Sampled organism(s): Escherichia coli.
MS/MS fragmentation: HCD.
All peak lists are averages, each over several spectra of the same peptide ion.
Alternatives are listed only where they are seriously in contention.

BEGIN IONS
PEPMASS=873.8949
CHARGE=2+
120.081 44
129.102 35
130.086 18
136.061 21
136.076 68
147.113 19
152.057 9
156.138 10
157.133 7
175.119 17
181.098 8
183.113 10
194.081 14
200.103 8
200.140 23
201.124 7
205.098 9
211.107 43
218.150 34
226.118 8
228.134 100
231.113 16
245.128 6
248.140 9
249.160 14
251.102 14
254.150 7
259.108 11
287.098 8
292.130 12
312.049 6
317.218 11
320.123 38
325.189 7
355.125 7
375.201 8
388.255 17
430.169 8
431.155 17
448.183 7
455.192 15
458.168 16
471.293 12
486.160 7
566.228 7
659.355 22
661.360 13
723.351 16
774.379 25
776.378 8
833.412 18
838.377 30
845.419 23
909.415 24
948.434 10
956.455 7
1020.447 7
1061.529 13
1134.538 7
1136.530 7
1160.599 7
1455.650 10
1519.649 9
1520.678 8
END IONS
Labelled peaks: 120.081 imm(F), 129.102 y1-H2O, 130.086 y1-NH3, 136.076 imm(Y), 147.113 y1, 200.103 QA internal, 200.140 a2, 201.124 y2-NH3, 205.098 FG internal, 211.107 b2-NH3, 218.150 y2, 228.134 b2, 292.130 YQ internal, 317.218 y3, 320.123 FGD internal, 375.201 b3, 388.255 y4, 448.183 QFGD internal, 471.293 y5-CH4SO, 659.355 y7-CH4SO, 723.351 y7, 774.379 y8-CH4SO, 838.377 b7, 845.419 y9-CH4SO, 909.415 b8, 1020.447 y10-NH3, 1136.530 y11-CH4SO, 1455.650 y14-CH4SO, 1519.649 y14
Proposed peptide: VQFGDYQAN[+0.9840]GMM[+15.9949]AVAK
Confidence: about even
Also possible: VQFGDYQAN[+0.9840]GM[+15.9949]MAVAK [about even]
Localization is not certain.
Source protein: Arginine--tRNA ligase (argS, P11875)
Protein's organism: Escherichia coli